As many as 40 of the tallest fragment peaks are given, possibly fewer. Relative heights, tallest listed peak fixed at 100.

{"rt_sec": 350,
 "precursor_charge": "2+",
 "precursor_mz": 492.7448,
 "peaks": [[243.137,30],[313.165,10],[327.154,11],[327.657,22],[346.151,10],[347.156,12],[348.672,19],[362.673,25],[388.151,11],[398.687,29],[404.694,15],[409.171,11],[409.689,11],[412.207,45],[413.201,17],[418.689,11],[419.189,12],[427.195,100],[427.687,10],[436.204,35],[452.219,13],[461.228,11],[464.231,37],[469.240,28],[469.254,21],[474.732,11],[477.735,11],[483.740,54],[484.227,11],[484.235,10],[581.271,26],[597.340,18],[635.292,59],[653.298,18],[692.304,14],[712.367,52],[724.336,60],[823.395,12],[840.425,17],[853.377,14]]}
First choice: GSQDKHAEL
Match confidence: 99%
Alternatives: none
PTMs: none; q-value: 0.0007; Species: Mus musculus; Order taken from the database: none
Peak labels: {"y2-H2O": 243.137, "b6++": 327.154, "b7++": 362.673, "b4": 388.151, "y7-NH3++": 412.207, "b8++": 427.195, "y8++": 464.231, "y4": 469.240, "parent-H2O++": 483.740, "parent-NH3++": 484.227, "y5": 597.340, "b6-H2O": 635.292, "b6": 653.298, "y6": 712.367, "b7": 724.336, "y7-NH3": 823.395, "y7": 840.425, "b8": 853.377}

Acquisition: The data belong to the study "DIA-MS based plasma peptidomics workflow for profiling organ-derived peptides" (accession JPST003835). Source organism: Mus musculus. Keep in mind that nobody digested this sample with a protease before measuring it. Instrument for these spectra: timsTOF HT.